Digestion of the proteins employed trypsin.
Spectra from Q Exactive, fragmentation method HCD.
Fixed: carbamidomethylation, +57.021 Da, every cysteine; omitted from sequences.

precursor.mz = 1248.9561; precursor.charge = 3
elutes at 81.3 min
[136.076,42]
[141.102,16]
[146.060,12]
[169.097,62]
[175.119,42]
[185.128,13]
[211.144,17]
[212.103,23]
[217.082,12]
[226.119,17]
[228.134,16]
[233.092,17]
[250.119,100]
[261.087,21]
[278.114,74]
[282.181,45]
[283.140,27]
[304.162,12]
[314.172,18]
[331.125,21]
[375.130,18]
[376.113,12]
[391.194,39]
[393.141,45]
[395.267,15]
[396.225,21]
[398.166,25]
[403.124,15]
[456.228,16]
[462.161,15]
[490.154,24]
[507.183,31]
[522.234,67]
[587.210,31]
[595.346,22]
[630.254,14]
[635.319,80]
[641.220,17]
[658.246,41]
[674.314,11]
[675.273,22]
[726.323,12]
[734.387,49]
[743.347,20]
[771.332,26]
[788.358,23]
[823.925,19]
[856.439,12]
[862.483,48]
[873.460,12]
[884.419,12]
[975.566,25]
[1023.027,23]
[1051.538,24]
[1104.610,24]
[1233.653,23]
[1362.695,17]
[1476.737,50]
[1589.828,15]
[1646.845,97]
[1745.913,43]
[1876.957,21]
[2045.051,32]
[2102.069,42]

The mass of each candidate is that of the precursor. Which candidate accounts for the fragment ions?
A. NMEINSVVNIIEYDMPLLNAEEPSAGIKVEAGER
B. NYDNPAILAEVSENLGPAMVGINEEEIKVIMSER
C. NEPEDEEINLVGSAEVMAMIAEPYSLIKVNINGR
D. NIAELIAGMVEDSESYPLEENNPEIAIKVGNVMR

The answer is B. Matched b and y ions stand at 4 for A, 27 for B, 1 for C and 2 for D.

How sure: secure
Interpreted peaks: 250.119 [a2+], 1646.845 [y14+], 635.319 [y5+], 278.114 [b2+], 522.234 [y4+], 169.097 [int(PA)], 1476.737 [y12+], 734.387 [y6+], 862.483 [y7+], 393.141 [b3+], 282.181 [int(PAI)], 1745.913 [y15+], 2102.069 [y19+], 136.076 [immonium Y], 175.119 [y1+], 658.246 [b6-NH3+], 391.194 [y3+], 2045.051 [y18+], 587.210 [b5-NH3+], 507.183 [b4+], 283.140 [int(NPA)], 771.332 [b7-NH3+], 398.166 [int(DNPA)], 975.566 [y8+], 1051.538 [y19++], 1104.610 [y9+], 490.154 [b4-NH3+], 212.103 [int(NP)], 1233.653 [y10+], 1023.027 [y18++], 788.358 [b7+], 595.346 [int(PAILAE)], 675.273 [b6+], 331.125 [int(SEN)], 1876.957 [y16+], 396.225 [int(NPAI)], 261.087 [b2-NH3+], 823.925 [y14++], 375.130 [b3-H2O+], 314.172 [int(LAE)], 226.119 [int(GPA)], 1362.695 [y11+], 141.102 [int(PA-CO)], 456.228 [int(PAMVG)], 228.134 [int(NL)], 395.267 [int(PAIL)], 1589.828 [y13+], 185.128 [int(AI)], 304.162 [y2+], 873.460 [y15++], 217.082 [int(SE)], 376.113 [b3-NH3+], 884.419 [b8-NH3+]